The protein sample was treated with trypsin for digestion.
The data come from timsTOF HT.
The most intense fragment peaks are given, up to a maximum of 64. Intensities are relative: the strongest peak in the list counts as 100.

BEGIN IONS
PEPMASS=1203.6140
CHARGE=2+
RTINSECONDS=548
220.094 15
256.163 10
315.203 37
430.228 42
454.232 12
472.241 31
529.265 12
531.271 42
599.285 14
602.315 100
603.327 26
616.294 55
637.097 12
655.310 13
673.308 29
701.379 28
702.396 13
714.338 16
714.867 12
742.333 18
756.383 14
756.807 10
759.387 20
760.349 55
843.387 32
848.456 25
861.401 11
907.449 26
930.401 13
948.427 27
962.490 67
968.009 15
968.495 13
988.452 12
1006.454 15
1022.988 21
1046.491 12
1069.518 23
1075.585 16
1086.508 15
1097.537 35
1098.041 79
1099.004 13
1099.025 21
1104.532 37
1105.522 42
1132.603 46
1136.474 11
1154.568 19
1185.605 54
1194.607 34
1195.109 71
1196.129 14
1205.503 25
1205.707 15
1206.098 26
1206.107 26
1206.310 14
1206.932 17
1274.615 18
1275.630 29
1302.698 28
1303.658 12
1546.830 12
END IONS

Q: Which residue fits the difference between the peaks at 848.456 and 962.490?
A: The difference is 114.034, which corresponds to asparagine (N), residue mass 114.043.

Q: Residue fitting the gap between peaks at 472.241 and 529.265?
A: The match is glycine (G): gap 57.024, residue mass 57.021.

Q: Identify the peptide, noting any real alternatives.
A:
* VLGSDGSGSTSGVVAGINFVATDAPK [0.99]

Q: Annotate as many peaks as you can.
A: y6 = 602.315; y24++ M+1 = 1098.041; p-NH3++ = 1195.109; y9 = 962.490; b7 = 616.294; b9 = 760.349; y12-H2O = 1185.605; y11 = 1132.603; y4 = 430.228; y5 = 531.271; y3 = 315.203; b13 = 1104.532; y24++ = 1097.537; p-H2O++ = 1194.607; b10-H2O = 843.387; b5 = 472.241; b8 = 673.308; y7 = 701.379; y13 = 1302.698; b11 = 948.427; y8 = 848.456; b9-H2O = 742.333; b15 = 1274.615; y10 = 1075.585; b13-H2O = 1086.508; y21++ = 968.009; b8-H2O = 655.310; b11-H2O = 930.401; b6 = 529.265; b5-H2O = 454.232; b10 = 861.401; internal GVV = 256.163